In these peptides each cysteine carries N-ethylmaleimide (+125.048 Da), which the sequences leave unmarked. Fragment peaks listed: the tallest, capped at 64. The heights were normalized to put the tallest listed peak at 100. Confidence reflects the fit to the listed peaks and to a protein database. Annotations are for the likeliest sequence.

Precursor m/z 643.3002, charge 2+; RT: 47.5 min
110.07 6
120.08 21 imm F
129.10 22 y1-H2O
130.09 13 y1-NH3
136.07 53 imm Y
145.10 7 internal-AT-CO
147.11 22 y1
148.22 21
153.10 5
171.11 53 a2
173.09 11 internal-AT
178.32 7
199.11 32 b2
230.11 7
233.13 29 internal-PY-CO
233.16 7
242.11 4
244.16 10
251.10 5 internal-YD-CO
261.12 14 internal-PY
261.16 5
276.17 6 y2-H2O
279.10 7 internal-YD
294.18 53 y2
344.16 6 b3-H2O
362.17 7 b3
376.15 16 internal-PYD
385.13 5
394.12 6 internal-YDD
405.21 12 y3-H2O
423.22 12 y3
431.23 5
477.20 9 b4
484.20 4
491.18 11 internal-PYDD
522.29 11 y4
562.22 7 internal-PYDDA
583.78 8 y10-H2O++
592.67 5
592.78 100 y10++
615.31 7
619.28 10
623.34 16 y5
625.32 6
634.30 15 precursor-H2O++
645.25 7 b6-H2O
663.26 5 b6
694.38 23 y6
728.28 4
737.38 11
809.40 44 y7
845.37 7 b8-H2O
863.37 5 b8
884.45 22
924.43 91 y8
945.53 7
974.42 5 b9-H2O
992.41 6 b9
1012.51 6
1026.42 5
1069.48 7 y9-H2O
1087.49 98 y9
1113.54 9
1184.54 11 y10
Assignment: TPYDDATVEFK, probability 0.99
Calculated mass: 1284.5874 Da
Precursor mass error: -1.2 ppm
Bond coverage: 10 of 10
Residues whose order the peaks leave open: none

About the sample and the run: Species in the dataset: Yarrowia lipolytica and Rhodotorula toruloides. Recorded for this sample: strain: IFO0880; material: cells; method: label-free data-dependent acquisition, Orbitrap Fusion Lumos. The digest was prepared with trypsin. Dissociation method: HCD.